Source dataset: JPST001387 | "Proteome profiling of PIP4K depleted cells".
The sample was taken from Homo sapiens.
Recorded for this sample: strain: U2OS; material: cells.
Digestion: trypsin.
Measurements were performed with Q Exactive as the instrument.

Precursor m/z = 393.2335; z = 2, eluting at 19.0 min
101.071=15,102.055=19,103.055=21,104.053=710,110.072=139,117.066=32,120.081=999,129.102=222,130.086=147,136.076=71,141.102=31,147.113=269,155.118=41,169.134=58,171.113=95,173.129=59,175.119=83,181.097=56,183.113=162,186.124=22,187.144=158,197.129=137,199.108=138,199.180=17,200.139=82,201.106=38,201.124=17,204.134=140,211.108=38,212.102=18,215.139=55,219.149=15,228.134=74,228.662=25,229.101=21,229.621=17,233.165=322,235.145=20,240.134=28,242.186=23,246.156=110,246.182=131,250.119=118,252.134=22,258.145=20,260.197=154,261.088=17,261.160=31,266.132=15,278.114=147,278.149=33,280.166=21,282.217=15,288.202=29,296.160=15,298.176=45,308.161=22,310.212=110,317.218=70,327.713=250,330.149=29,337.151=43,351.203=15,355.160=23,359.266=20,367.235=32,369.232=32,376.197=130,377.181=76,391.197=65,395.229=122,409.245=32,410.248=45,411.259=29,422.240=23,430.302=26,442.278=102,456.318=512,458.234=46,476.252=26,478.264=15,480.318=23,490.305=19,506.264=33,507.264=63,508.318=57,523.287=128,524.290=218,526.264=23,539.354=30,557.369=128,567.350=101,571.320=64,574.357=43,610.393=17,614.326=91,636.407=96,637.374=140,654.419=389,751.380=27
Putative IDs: {"MPTPVIK": "99%"}
Mods: none | Calculated mass: 784.4517 Da | Explained intensity: 38% | Bond coverage: 6 of 6 | Taxon: Homo sapiens | Residues the ladder does not order: none
Fragment annotation: imm. M (104.053); y1-H2O (129.102); y1-NH3 (130.086); y1 (147.113); a2 (201.106); y4++ (228.662); b2 (229.101); y2-H2O (242.186); y2 (260.197); internal-PTP-H2O (278.149); internal-TPV-H2O (280.166); internal-PTP (296.160); internal-TPV (298.176); internal-PVI (310.212); y6++ (327.713); b3 (330.149); y3 (359.266); internal-PTPV (395.229); internal-TPVI (411.259); y4 (456.318); y5-H2O (539.354); y5 (557.369); y6-H2O (636.407); y6 (654.419)